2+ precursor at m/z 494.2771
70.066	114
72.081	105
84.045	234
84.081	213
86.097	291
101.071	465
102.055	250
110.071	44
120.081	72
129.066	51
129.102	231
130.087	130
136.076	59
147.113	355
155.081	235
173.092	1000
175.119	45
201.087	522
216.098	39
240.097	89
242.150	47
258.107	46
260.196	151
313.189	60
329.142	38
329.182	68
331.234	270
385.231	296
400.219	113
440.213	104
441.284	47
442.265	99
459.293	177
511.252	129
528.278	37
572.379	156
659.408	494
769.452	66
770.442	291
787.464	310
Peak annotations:
147.113 → y1 +K
260.196 → y2 +L
331.234 → y3 +A
459.293 → y4 +Q
572.379 → y5 +L
659.408 → y6 +S
787.464 → y7 +Q
201.087 → b2 +AE
329.142 → b3 +Q
129.102 → y1-H2O
130.087 → y1-NH3
441.284 → y4-H2O
442.265 → y4-NH3
769.452 → y7-H2O
770.442 → y7-NH3
385.231 → y7-H2O++
511.252 → b5-H2O
173.092 → a2
216.098 → QS internal
240.097 → EQ-H2O internal
242.150 → LQ internal
258.107 → EQ internal
313.189 → LQA internal
329.182 → QSL internal
400.219 → SLQA internal
84.045 → immonium E-H2O
84.081 → immonium K-NH3
86.097 → immonium L/I
101.071 → immonium Q
102.055 → immonium E
Interpretation: AEQSLQALK (99%)
Modified residues: none | Calculated monoisotopic mass: 986.5397 Da | Share of listed intensity explained: 89% | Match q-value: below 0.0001 | Source protein: P-type calcium transport ATPase (BATR1942_05620, A0ABN3ZBE9) | Precursor neutral mass: 986.540 Da | Residues whose order the peaks leave open: A1-E2

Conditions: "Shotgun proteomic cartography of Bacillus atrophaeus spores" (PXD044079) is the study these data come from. The specimen is from Bacillus atrophaeus ATCC 9372. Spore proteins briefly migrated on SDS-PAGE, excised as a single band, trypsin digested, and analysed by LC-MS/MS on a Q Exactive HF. Recorded for this sample: strain: ATCC 9372; material: spores; extract: SDS-PAGE single band, trypsin digest. Cleavage enzyme: trypsin. The instrument was Q Exactive HF.